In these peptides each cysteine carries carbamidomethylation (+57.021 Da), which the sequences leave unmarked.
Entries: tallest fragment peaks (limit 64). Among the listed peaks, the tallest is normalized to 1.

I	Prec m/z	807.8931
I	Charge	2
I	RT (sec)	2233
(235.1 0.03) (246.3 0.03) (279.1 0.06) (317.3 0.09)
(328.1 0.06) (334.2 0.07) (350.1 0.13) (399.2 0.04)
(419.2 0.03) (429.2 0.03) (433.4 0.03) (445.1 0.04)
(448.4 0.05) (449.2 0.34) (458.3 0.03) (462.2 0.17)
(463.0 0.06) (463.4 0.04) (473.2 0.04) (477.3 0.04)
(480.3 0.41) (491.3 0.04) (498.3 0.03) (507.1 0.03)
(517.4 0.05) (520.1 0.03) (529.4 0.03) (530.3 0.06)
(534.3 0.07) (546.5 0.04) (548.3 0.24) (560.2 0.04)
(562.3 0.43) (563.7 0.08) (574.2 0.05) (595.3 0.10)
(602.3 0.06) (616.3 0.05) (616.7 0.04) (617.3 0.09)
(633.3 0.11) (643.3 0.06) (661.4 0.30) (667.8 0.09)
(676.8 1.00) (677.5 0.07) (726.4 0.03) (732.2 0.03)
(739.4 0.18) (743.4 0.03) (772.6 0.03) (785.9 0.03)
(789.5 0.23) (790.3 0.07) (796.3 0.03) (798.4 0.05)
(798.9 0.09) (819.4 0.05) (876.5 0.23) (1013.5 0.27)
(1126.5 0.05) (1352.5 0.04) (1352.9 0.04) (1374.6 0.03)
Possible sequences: {"YVPELHGSGTTNPSR": 0.99}
Modifications: none; Chemical formula: C69H107N21O24; Matched intensity: 34%; Bond coverage: 7 of 14; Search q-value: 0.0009; Neutral mass: 1613.772 Da; Residues the ladder does not order: P3-E4, S8-T11, N12-R15
Peak assignments:
a2	235.1
y4	473.2
b5	602.3
y13-H2O++	667.8
y13++	676.8
y14++	726.4
b6	739.4
b7	796.3
precursor-H2O++	798.9
y8	819.4
y9	876.5
y10	1013.5
y11	1126.5
y13	1352.9

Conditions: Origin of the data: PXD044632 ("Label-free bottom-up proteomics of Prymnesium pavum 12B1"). Sample from Prymnesium parvum. The sample: strain: 12B1; material: lyophilized cell pellet; extract: tryptic peptides (urea/SDS lysate). Enzyme: trypsin. Precursors were fragmented using CID; instrument: Orbitrap Fusion. MS2 resolution: low (0.5 m/z tolerance).